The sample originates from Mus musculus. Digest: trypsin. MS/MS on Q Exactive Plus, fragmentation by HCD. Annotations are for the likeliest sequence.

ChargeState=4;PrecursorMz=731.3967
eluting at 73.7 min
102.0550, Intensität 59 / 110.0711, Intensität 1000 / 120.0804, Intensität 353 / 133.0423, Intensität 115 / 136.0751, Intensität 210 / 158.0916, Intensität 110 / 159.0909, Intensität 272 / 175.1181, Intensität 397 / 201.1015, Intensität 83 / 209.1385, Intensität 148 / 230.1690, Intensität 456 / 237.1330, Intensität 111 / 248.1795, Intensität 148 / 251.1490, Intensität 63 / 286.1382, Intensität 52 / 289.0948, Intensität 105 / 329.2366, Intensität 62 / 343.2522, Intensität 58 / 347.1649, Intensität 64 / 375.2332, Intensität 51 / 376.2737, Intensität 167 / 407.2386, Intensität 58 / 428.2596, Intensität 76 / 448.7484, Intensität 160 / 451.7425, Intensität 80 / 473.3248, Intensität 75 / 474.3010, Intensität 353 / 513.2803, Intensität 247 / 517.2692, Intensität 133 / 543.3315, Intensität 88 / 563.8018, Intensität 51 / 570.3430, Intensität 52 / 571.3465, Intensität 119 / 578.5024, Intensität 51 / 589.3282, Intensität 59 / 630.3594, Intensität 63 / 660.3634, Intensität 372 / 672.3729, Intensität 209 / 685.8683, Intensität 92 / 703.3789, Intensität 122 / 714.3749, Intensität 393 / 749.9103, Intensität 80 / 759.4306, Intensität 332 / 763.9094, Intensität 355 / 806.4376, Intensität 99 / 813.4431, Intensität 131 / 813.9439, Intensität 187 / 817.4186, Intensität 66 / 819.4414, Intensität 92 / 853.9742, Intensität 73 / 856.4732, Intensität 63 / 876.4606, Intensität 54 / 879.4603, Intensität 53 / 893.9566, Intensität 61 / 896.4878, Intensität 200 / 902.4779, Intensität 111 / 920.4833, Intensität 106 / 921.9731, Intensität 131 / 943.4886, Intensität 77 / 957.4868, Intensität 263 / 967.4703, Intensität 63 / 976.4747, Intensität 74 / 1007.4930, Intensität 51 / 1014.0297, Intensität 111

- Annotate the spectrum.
  175.1181 y1 +R, 375.2332 y3 +SL, 474.3010 y4 +V, 589.3282 y5 +D, 660.3634 y6 +A, 759.4306 y7 +V, 896.4878 y8 +H, 448.7484 y8²⁺, 329.2366 b1 +(tmt)-V, 407.2386 b5²⁺, 513.2803 b7²⁺ +PD, 563.8018 b8²⁺ +T, 685.8683 b10²⁺ +ML, 714.3749 b11²⁺ +G, 763.9094 b12²⁺ +V, 813.4431 b13²⁺ +V, 921.9731 b15²⁺ +C(cam)G, 957.4868 b16²⁺ +A, 1014.0297 b17²⁺ +L, 158.0916 y1-NH3, 879.4603 y8-NH3, 209.1385 int. HV-CO, 237.1330 int. HV, 251.1490 int. LH, 286.1382 int. VAD, 289.0948 int. C(cam)GA, 102.0550 imm E, 110.0711 imm H, 133.0423 imm C(cam), 230.1690 cleaved tag, 813.9439 b13²⁺ M+1

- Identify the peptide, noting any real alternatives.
  (tmt)-VQAERPDTMLGVVC(cam)GALHVADVSLR
Est. probability: 0.90

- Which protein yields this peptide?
  Acetyl-CoA carboxylase 1 (Acaca, Q5SWU9), residues 620 to 644.

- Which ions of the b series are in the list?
  b1, b5, b7, b8, b10, b11, b12, b13, b15, b16 and b17.

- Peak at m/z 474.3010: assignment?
  The peak at m/z 474.3010 comes from y4, that is, the last 4 residues (VSLR), charge 1+.